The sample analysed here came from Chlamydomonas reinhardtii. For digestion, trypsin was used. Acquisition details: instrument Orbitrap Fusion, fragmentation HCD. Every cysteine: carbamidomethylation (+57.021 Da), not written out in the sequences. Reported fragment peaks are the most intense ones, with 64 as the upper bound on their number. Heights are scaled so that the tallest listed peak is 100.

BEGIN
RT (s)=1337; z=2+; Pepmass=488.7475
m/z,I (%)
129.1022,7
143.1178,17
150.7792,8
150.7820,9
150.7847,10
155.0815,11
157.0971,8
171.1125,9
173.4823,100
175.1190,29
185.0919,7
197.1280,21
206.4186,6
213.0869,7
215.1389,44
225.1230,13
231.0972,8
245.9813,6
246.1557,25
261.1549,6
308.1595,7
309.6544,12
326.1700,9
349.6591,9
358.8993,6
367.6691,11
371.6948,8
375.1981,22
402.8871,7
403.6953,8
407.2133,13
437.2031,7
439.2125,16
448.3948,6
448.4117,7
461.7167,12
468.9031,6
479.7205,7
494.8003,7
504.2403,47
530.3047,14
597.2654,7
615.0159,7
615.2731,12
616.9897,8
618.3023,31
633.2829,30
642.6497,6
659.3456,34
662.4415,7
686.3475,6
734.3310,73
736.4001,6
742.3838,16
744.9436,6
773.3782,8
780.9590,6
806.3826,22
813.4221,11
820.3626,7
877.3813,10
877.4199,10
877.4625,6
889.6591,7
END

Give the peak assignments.
- 175.1190: y1 +R
- 530.3047: y4 +NLQ
- 659.3456: y5 +E
- 806.3826: y6 +M[+15.9949]
- 403.6953: y6^2
- 877.4199: y7 +A
- 439.2125: y7^2
- 171.1125: b2 +VA
- 742.3838: y6-CH4SO
- 371.6948: y6-CH4SO^2
- 813.4221: y7-CH4SO
- 407.2133: y7-CH4SO^2
- 143.1178: a2

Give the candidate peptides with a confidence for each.
VAM[+15.9949]ENLQR
Assignment confidence: 0.99
Probably mixed in: ELTEEEAR/2 at m/z 488.73, with y2 246.1557, y3 375.1981, y4 504.2403, y5 633.2829, y6 734.3310